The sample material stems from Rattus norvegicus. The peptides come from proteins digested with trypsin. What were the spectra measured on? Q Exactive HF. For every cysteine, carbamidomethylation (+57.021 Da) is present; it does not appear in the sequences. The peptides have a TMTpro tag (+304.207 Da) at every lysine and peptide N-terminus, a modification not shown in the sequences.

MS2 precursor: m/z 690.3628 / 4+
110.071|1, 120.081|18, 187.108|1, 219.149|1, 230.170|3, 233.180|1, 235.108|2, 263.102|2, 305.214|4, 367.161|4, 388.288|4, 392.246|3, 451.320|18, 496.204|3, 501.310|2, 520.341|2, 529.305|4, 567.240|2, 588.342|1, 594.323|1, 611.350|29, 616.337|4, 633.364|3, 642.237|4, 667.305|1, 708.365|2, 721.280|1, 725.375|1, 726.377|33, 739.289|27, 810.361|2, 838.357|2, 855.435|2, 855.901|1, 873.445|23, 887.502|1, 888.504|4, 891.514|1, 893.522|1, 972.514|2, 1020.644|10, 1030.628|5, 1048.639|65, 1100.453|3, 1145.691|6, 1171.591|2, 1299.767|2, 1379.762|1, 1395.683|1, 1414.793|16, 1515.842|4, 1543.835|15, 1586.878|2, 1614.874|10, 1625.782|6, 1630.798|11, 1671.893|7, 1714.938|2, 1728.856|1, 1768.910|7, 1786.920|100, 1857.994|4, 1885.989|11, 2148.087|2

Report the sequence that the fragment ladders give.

A precursor at m/z 690.3628 with charge 4+ means a neutral mass of 2757.422 Da.

y ions in order from the C-terminus, measured from water plus a proton (19.018):
y1 451.320: +432.302 = K(+304.21)
y2 611.350: +160.030 = C(+57.02)
y3 726.377: +115.027 = D
y4 873.445: +147.068 = F
y5 972.514: +99.069 = V
Between the last y ion and the whole peptide (MH+): 1785.92 = an open gap

b series, N-terminal residue first, counted from a proton (1.007):
b1 392.246: +391.239 = S with the terminal +304.21
b2 529.305: +137.059 = H
b3 616.337: +87.032 = S
b4 1048.639: +432.302 = K(+304.21)
b5 1145.691: +97.052 = P
b7 1299.767: +154.076 = perhaps G + P (order unknown)
b8 1414.793: +115.026 = D
b9 1543.835: +129.042 = E
b10 1614.874: +71.039 = A
b11 1671.893: +57.019 = G
b12 1786.920: +115.027 = D
b13 1885.989: +99.069 = V
b15 2148.087: +262.098 = perhaps D + F, or M + M (order unknown)
Beyond the last b ion, up to the whole peptide (MH+, less water): 592.33 = perhaps C(+57.02) + K(+304.21) (order unknown)

What the steps support is SHSKP[gap 154.076]DEAGDVFDCK; they leave the rest open.

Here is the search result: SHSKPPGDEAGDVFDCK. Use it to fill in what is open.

154.076 Da is PG, whose residues add up to 154.074.
Its calculated mass is 2757.421 Da, and the precursor gives 2757.422.

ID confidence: very strong
Fragment annotation: 1786.920 [b12] | 1048.639 [b4] | 726.377 [y3] | 611.350 [y2] | 873.445 [y4] | 451.320 [y1] | 120.081 [immonium F] | 1414.793 [b8] | 1543.835 [b9] | 1885.989 [b13] | 1020.644 [a4] | 1614.874 [b10] | 1671.893 [b11] | 1768.910 [b12-H2O] | 1145.691 [b5] | 1030.628 [b4-H2O] | 305.214 [intact tag] | 616.337 [b3] | 1857.994 [a13] | 529.305 [b2] | 367.161 [internal PPGD] | 1515.842 [a9] | 496.204 [internal PPGDE] | 392.246 [b1] | 2148.087 [b15] | 1299.767 [b7] | 501.310 [a2] | 708.365 [y3-H2O] | 567.240 [internal PPGDEA] | 1586.878 [a10] | 855.435 [y4-H2O] | 263.102 [internal FD] | 972.514 [y5] | 520.341 [internal SK] | 235.108 [internal FD-CO] | 594.323 [y2-NH3] | 588.342 [a3] | 110.071 [immonium H] | 855.901 [y13^2]